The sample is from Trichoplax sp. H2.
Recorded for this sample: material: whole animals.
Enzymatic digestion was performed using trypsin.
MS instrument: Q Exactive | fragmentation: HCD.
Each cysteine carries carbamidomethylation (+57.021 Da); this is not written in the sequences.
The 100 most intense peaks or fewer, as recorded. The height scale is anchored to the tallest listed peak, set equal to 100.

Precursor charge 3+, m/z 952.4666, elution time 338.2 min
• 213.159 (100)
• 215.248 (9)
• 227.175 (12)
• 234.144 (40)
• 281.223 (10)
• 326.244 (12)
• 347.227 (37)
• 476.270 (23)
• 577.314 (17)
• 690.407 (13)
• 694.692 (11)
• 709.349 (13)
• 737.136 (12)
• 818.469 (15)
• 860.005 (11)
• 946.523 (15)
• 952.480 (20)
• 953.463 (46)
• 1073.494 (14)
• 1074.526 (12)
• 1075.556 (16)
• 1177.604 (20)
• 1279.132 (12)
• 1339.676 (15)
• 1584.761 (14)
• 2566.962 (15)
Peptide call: VLIFCNPDNPTGTSYTEQQLTELSK
Posterior probability: 99%
Competing matches: none
Modifications: only the fixed ones; Chemical formula: C124H195N31O44S; Calculated monoisotopic mass: 2854.3695 Da; Error: +3.0 ppm
Peak labels:
y2 234.144
y3 347.227
y4 476.270
y5 577.314
y6 690.407
y7 818.469
y8 946.523
y9 1075.556
y11 1339.676
y14 1584.761
b2 213.159
b3 326.244
b9 1073.494
LI internal 227.175